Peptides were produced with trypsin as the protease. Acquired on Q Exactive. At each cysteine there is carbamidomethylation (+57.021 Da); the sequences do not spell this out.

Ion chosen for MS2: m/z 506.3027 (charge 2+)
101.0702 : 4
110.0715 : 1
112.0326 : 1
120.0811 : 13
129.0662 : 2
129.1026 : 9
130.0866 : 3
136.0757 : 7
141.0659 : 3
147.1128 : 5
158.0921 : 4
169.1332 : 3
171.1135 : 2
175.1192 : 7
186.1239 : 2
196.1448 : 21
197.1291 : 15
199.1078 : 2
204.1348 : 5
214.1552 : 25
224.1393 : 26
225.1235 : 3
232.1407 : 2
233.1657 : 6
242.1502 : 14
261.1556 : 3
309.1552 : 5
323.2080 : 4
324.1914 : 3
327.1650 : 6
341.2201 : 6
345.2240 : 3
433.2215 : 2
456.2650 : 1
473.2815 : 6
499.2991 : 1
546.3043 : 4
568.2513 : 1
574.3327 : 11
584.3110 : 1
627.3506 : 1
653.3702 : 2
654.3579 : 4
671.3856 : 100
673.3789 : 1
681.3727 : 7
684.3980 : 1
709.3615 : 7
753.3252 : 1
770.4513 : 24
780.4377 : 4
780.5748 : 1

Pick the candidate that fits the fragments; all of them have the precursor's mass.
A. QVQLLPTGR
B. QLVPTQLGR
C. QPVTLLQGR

Candidate B: QLVPTQLGR.

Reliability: 99%
Annotated peaks:
  175.1192 y1
  232.1407 y2
  345.2240 y3
  473.2815 y4
  574.3327 y5
  671.3856 y6
  770.4513 y7
  242.1502 b2
  341.2201 b3
  158.0921 y1-NH3
  653.3702 y6-H2O
  654.3579 y6-NH3
  224.1393 b2-H2O
  225.1235 b2-NH3
  323.2080 b3-H2O
  324.1914 b3-NH3
  101.0702 a1
  214.1552 a2
  169.1332 int. VP-CO
  171.1135 int. LG
  197.1291 int. VP
  199.1078 int. PT
  309.1552 int. PTQ-H2O
  327.1650 int. PTQ